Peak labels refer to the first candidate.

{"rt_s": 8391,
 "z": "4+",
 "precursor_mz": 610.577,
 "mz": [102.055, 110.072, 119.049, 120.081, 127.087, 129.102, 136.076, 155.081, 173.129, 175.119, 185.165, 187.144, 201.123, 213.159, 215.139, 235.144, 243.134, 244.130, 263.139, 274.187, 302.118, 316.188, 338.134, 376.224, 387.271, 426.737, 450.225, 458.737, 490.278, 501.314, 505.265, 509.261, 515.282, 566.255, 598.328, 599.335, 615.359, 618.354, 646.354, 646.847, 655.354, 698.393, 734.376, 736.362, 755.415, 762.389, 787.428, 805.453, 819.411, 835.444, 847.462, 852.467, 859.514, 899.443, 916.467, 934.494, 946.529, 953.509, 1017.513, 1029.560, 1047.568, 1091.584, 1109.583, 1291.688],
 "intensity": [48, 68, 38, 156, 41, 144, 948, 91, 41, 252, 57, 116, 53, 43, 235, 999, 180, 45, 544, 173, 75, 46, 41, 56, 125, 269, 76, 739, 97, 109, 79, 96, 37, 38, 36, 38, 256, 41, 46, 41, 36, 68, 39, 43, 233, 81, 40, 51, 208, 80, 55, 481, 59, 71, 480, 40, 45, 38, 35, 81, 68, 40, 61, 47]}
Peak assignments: 235.144 is a2, 136.076 is imm(Y), 458.737 is y8(2+), 263.139 is b2, 852.467 is y8-CH4SO, 916.467 is y8, 426.737 is y8-CH4SO(2+), 615.359 is y5, 175.119 is y1, 215.139 is int(TL), 755.415 is y7-CH4SO, 819.411 is y7, 243.134 is int(IE), 274.187 is y2, 120.081 is imm(F), 387.271 is y3, 187.144 is int(TL-CO), 501.314 is y4, 509.261 is y9(2+), 155.081 is int(PG), 762.389 is y6, 505.265 is b4, 450.225 is y8-NH3(2+), 302.118 is int(PGM(+15.99)), 899.443 is y8-NH3, 698.393 is y6-CH4SO, 1109.583 is b9, 185.165 is int(VI-CO), 376.224 is b3, 201.123 is int(TV), 102.055 is imm(E), 1291.688 is b11-H2O, 646.354 is b11-H2O(2+), 316.188 is int(TLT), 244.130 is int(DK), 213.159 is int(VI), 127.087 is int(PG-CO), 173.129 is int(TV-CO), 646.847 is b11-NH3(2+), 618.354 is b5, 1091.584 is b9-H2O, 953.509 is y9-CH4SO, 598.328 is y5-NH3, 655.354 is b11(2+), 1017.513 is y9
ID: YVIELDKFTVTLTPGM(+15.99)NNIVR
Confidence: firm
Other contenders: none found
Modified residues: oxidation on M16 | Elemental formula: C110H179N27O33S | Calculated mass: 2438.2879 Da | Intensity explained: 88% | Cleavages seen: 15 of 20 | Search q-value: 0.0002 | Observed mass: 2438.279 Da | Residues whose order the peaks leave open: Y1-V2, D6-T9, V10-T11

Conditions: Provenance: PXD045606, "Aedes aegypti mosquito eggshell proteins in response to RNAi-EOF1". The biological source of the sample is Aedes aegypti aegypti. Experimental condition: material: eggshell from mature ovarian follicles; extract: 6 M guanidine hydrochloride extraction, gel band; time: 4 days after blood meal. Proteins were proteolysed with trypsin. Instrument used: Q Exactive Plus.